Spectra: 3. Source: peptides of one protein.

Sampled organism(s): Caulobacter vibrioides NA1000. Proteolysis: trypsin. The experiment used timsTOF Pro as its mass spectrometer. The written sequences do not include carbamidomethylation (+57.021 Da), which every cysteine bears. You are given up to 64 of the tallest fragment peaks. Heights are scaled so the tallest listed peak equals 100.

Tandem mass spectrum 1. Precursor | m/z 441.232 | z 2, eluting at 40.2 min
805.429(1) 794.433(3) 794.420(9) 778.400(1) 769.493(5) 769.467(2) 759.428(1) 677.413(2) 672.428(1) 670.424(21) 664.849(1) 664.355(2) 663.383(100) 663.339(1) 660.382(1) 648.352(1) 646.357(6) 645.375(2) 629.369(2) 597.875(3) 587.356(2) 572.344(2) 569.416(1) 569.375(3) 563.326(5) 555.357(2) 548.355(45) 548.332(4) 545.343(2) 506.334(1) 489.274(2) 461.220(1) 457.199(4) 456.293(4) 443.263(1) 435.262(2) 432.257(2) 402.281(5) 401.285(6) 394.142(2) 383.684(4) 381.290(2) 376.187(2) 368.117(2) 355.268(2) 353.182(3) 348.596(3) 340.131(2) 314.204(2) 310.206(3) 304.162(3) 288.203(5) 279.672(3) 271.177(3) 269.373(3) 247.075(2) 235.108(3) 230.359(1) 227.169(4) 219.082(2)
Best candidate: SMDFLLR
Reliability: 0.99
Ions assigned: 219.082 b2, 247.075 internal MD, 271.177 y2-NH3, 288.203 y2, 376.187 internal DFL, 394.142 internal MDF, 401.285 y3, 489.274 internal DFLL, 548.355 y4, 645.375 y5-H2O, 646.357 y5-NH3, 663.383 y5, 794.420 y6
Looks chimeric with: LVTIALPR (2+, m/z 441.79): 456.293 y4, 569.375 y5, 670.424 y6, 769.493 y7

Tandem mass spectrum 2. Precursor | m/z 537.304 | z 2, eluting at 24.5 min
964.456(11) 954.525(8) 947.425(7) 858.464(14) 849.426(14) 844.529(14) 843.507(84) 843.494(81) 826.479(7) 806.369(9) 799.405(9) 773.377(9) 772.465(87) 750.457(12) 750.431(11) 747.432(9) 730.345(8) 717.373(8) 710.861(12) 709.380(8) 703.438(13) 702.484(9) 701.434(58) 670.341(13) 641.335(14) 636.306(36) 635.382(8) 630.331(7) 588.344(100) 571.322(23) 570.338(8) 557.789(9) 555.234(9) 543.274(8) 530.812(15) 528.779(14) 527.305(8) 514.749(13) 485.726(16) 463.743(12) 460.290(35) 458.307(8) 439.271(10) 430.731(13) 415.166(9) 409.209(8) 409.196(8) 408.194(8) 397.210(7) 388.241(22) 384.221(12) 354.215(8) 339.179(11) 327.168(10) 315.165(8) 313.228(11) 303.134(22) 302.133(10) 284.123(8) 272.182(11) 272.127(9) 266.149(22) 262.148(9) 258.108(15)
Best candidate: TEAAIQATLR
Reliability: 0.99
Ions assigned: 272.127 internal EAA, 284.123 b3-H2O, 302.133 b3, 384.221 internal AAIQ, 460.290 y4, 528.779 precursor-NH3^2+, 570.338 y5-H2O, 571.322 y5-NH3, 588.344 y5, 701.434 y6, 772.465 y7, 826.479 y8-NH3, 843.507 y8, 954.525 y9-H2O

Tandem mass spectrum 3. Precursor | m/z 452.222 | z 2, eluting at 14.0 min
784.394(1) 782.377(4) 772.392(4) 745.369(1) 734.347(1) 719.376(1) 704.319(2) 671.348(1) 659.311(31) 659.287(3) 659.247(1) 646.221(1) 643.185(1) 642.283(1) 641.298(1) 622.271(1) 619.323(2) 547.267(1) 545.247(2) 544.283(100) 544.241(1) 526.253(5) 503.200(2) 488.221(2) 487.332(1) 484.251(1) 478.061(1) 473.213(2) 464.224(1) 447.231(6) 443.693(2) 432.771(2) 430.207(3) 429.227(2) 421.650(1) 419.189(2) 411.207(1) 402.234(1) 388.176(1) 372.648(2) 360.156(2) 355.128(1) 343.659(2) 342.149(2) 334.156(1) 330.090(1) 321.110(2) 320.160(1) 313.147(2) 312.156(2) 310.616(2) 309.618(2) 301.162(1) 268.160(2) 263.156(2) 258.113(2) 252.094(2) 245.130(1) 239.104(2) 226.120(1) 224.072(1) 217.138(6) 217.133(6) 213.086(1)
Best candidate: MIDPQSGR
Reliability: 0.99
Ions assigned: 213.086 internal DP, 217.138 a2, 226.120 internal PQ, 245.130 b2, 301.162 y3-H2O, 313.147 internal PQS, 342.149 b3-H2O, 360.156 b3, 429.227 y4-H2O, 430.207 y4-NH3, 447.231 y4, 544.283 y5, 641.298 y6-H2O, 642.283 y6-NH3, 659.311 y6, 772.392 y7

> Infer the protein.
Fe-S cluster assembly ABC-type transport system, permease and ATPase components (CCNA_01374, A0A0H3C7S0).

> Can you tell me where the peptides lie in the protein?
SMDFLLR (186-192), MIDPQSGR (450-457), TEAAIQATLR (572-581).

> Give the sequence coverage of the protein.
The protein has 643 residues and they cover 25 of them (4%).